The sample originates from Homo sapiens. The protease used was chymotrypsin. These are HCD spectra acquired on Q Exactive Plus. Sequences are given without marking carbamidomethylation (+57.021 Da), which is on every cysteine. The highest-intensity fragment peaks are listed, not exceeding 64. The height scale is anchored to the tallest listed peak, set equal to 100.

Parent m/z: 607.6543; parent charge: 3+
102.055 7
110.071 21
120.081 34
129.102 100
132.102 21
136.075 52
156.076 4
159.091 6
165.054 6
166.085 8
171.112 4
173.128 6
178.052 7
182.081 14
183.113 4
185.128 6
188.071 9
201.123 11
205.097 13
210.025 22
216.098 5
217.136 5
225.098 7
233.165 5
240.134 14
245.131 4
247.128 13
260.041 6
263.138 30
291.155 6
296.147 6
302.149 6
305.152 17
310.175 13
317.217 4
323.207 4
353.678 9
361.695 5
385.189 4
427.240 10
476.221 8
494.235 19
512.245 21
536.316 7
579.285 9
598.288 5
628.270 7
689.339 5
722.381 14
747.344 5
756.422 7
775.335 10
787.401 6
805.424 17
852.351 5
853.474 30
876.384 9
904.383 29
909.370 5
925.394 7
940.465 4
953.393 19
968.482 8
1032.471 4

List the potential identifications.
HSVSTPPVYPPKNVADL
Certainty: secure

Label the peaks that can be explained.
Imm-H at 110.071; y1 at 132.102; Imm-Y at 136.075; b2 at 225.098; y2 at 247.128; b6-H2O++ at 296.147; b6++ at 305.152; int PPK at 323.207; b7++ at 353.678; y8++ at 427.240; b5-H2O at 494.235; b5 at 512.245; int PPKNV at 536.316; y7 at 756.422; b8-H2O at 787.401; b8 at 805.424; y8 at 853.474; b9 at 968.482

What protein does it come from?
WD repeat and FYVE domain-containing protein 3 (WDFY3, Q8IZQ1), residues 814 to 830.

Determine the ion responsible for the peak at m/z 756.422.
Assignment for m/z 756.422: y7, i.e. the last 7 residues (PKNVADL), charge 1+.